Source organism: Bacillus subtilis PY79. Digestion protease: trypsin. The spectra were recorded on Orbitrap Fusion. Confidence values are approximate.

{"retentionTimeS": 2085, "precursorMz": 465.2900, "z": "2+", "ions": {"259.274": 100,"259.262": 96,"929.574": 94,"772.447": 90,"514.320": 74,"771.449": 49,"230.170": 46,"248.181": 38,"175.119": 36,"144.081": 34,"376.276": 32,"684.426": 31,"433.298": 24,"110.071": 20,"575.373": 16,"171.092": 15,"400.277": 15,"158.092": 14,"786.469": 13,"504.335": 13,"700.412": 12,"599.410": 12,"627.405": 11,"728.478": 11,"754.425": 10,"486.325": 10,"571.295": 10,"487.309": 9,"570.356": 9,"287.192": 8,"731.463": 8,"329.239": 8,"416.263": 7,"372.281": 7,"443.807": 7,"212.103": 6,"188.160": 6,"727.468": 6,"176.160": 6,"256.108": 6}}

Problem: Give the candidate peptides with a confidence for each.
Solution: [TMT6plex]-GLNIGAR
Confidence: 99%

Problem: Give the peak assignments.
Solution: 175.12 is y1 | 416.26 is y4 | 287.19 is b1 | 400.28 is b2 | 514.32 is b3 | 627.41 is b4 | 684.43 is b5 | 158.09 is y1-NH3 | 372.28 is a2 | 486.33 is a3 | 599.41 is a4 | 929.57 is prec | 230.17 is tag ion